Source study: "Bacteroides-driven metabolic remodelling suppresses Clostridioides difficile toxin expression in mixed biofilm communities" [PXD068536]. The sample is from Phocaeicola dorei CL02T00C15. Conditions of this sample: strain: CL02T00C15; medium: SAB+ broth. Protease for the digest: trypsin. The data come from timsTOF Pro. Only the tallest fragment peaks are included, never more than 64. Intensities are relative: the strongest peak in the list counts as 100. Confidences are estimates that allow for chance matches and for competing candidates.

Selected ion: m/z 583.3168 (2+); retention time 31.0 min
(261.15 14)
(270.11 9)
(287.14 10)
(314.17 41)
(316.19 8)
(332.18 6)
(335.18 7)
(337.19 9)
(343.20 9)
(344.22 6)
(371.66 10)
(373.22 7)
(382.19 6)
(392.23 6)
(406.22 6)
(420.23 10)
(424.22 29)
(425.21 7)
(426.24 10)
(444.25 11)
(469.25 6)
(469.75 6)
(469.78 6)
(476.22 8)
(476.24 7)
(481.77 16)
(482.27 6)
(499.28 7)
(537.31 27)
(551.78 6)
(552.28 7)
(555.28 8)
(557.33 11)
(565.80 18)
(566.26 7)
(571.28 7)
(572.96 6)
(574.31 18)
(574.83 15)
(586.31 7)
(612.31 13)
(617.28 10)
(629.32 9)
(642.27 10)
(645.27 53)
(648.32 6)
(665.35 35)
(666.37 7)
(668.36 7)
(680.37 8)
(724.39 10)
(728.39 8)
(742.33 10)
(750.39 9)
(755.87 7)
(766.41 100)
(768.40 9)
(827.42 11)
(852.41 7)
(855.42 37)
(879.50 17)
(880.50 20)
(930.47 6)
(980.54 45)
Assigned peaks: 261.15 -> y2+ +NK | 424.22 -> y3+ +Y | 537.31 -> y4+ +I | 665.35 -> y5+ +Q | 766.41 -> y6+ +T | 879.50 -> y7+ +L | 980.54 -> y8+ +T | 287.14 -> b3+ +GQT | 629.32 -> b6+ +LTQ | 481.77 -> y8-H2O++ | 482.27 -> y8-NH3++ | 612.31 -> b6-NH3+ | 724.39 -> b7-H2O+ | 574.31 -> precursor-H2O++ | 316.19 -> int. TLT | 343.20 -> int. QTL
Plausible peptides:
1) GQTLTQIYNK (prob. 99%)
Molecular formula: C51H84N14O17 | Precursor mass error: +4.4 ppm | Bonds covered: 7 of 9 | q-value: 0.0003 | Taxon: Phocaeicola dorei | Neutral mass: 1164.619 Da